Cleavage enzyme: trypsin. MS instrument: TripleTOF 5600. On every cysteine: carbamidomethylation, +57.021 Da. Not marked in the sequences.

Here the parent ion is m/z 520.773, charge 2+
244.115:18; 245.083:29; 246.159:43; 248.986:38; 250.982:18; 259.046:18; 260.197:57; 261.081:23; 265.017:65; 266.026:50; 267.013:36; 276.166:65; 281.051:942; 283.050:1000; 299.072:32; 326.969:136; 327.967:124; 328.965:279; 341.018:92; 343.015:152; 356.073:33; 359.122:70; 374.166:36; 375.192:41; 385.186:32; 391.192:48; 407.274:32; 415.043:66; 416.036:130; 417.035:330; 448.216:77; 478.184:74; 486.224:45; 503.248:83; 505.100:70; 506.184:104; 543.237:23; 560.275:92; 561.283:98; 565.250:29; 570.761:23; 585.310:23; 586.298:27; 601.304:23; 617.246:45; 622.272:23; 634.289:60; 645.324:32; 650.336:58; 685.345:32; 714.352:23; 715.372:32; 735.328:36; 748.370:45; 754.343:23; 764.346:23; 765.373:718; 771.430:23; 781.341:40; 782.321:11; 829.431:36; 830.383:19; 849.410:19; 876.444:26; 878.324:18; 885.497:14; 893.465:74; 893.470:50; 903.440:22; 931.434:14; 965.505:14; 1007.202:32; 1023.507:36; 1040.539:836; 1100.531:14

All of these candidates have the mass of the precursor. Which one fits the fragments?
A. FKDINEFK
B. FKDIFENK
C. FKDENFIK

The answer is C. Matches among the b and y ions: 4 for A, 4 for B and 7 for C.

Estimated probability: 0.95
Peak assignments:
- 260.197: y2
- 276.166: b2
- 374.166: b3-NH3
- 391.192: b3
- 617.246: b5-NH3
- 634.289: b5
- 650.336: y5
- 765.373: y6
- 781.341: b6
- 876.444: y7-NH3
- 893.470: y7
- 1040.539: precursor